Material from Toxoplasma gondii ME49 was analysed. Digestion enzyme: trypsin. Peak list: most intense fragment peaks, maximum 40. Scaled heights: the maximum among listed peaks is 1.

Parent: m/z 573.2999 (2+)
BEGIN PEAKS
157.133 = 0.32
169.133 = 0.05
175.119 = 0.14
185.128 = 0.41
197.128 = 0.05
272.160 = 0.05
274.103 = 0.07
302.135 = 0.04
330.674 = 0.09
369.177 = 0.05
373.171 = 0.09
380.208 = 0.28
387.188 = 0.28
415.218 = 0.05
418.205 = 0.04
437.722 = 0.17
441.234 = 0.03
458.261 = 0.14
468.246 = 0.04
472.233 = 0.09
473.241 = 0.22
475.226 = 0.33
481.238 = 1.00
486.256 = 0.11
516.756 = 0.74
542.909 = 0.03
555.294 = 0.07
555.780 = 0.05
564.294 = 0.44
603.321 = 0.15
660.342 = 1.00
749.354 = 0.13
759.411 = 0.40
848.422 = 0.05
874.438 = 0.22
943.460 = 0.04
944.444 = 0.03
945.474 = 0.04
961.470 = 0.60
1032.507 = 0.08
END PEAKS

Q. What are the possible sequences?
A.
1) LASDVGKGNER, probability 99%

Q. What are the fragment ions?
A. a2 157.133, y1 175.119, b2 185.128, b3 272.160, internal ASD 274.103, internal SDV 302.135, y6^2+ 330.674, b4-18 369.177, internal ASDV 373.171, y7^2+ 380.208, b4 387.188, y3 418.205, y8^2+ 437.722, a5 458.261, b5-18 468.246, y9-18^2+ 472.233, y4 475.226, y9^2+ 481.238, b5 486.256, y10^2+ 516.756, prec-18^2+ 564.294, y5 603.321, y6 660.342, y7 759.411, y8 874.438, y9-18 943.460, y9-17 944.444, y9 961.470, y10 1032.507

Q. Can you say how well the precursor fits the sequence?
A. Compared with the calculated m/z (573.2991), the error amounts to +1.4 ppm.

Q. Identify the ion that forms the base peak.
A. m/z 481.238 is due to y9^2+, that is, the last 9 residues (SDVGKGNER), charge 2+.